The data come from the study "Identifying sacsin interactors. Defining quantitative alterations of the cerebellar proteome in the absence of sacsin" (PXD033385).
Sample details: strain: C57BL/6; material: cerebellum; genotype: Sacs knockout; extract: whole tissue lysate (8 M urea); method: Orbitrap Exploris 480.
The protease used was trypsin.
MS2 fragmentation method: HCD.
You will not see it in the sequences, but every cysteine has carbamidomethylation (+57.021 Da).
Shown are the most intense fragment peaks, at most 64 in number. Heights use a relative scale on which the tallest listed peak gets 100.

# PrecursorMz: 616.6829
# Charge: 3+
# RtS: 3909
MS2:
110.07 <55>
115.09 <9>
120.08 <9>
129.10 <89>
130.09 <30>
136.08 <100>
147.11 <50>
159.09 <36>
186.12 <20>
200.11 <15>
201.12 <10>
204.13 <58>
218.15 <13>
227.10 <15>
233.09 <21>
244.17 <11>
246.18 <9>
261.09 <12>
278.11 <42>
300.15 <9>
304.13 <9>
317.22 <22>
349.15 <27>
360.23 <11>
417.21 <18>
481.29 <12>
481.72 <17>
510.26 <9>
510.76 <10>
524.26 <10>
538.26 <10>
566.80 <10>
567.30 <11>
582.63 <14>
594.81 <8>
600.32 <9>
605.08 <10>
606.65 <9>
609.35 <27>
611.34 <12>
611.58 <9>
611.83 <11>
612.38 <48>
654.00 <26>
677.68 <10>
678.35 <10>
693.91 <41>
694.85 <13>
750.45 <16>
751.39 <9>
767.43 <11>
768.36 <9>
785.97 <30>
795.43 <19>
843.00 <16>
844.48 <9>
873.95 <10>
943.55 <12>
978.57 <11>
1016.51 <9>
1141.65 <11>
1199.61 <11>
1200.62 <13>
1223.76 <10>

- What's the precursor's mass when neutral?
  Neutral mass: 1847.027 Da; formula: (m/z − 1.00728) × 3.

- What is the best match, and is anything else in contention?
  YNALYPLDRLAVVNVK [0.99]

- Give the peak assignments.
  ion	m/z
y1-H2O	129.10
y1-NH3	130.09
Y immonium	136.08
y1	147.11
y2	246.18
b2-NH3	261.09
b2	278.11
b3	349.15
y3	360.23
y11++	612.38
y12++	693.91
y13++	750.45
y14++	785.97
y15++	843.00
y11	1223.76

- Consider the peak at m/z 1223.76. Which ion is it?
  Identity of m/z 1223.76: y11 - the last 11 residues (PLDRLAVVNVK), charge 1+.

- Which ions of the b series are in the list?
  b2 and b3.